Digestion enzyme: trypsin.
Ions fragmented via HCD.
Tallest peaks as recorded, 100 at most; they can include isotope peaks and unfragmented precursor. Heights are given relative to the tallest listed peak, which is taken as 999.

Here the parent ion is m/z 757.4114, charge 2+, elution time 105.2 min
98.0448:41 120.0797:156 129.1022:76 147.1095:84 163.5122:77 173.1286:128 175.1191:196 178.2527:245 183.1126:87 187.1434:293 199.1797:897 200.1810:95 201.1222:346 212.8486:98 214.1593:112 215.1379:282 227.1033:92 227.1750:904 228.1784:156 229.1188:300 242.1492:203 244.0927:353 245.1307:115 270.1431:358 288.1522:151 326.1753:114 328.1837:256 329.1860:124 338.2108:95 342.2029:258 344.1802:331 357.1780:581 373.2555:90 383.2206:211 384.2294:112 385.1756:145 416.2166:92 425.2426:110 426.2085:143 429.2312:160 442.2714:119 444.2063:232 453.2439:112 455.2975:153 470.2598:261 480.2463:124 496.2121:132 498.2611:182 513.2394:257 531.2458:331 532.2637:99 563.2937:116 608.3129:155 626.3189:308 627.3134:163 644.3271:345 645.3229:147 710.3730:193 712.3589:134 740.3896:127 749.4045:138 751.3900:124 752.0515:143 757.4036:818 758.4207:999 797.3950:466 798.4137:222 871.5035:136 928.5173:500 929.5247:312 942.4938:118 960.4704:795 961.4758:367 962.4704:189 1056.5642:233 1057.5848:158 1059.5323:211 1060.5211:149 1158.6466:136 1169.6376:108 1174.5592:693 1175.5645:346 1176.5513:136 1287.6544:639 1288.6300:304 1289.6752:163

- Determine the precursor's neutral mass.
  1512.808 Da = 2 × (m/z − 1.00728).

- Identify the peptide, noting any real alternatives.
  LLIDVYSFDSTLK
Chance of being right: 99%

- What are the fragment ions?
  m/z 120.08: F immonium
m/z 129.10: y1-H2O
m/z 199.18: a2
m/z 200.18: a2 iso1
m/z 227.18: b2
m/z 228.18: b2 iso1
m/z 328.18: int. IDV
m/z 329.19: int. IDV iso1
m/z 342.20: int. LID
m/z 563.29: y5
m/z 644.33: y11^2
m/z 710.37: y6
m/z 797.40: y7
m/z 960.47: y8
m/z 961.48: y8 iso1
m/z 1059.53: y9
m/z 1174.56: y10
m/z 1175.56: y10 iso1
m/z 1287.65: y11

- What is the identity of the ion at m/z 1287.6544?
  At m/z 1287.6544: y11, corresponding to the last 11 residues (IDVYSFDSTLK), charge 1+.

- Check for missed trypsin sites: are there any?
  No missed cleavages.

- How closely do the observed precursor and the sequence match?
  Taking 757.4111 as the calculated m/z, the error equals +0.5 ppm.